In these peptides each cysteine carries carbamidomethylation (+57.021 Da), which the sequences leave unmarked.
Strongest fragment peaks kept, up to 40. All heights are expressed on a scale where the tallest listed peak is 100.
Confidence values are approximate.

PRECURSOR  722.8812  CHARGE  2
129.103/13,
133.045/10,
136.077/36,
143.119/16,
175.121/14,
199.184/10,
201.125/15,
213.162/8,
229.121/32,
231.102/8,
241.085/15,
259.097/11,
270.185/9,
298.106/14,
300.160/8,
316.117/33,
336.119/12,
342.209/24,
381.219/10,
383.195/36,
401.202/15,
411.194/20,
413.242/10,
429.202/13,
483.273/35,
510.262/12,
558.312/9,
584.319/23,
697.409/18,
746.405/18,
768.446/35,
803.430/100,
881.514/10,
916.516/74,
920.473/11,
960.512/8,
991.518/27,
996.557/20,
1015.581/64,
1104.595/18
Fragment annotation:
m/z 136.077: imm Y
m/z 483.273: y4
m/z 768.446: y7
m/z 584.319: y5
m/z 996.557: y9
m/z 697.409: y6
m/z 175.121: y1
m/z 336.119: b3
m/z 881.514: y8
m/z 413.242: LDIA internal
m/z 300.160: DIA internal
Peptide candidates:
#1 GDYLDIAITPPNR (fairly confident)
Calculated mass: 1443.7358 Da
Precursor mass error: +8.3 ppm
Explained intensity: 25%
Cleavages seen: 8 of 12
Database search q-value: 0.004
Species: Homo sapiens
Specificity: one end was not made by the enzyme
Residues whose order the peaks leave open: G1-Y3, P10-N12

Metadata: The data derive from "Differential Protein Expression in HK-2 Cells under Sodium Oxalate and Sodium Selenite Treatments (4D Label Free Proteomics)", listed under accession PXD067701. Derived from Homo sapiens. Sample details: strain: HK-2; material: cells. The protein sample was treated with trypsin for digestion. Run on Q Exactive, fragmented with HCD.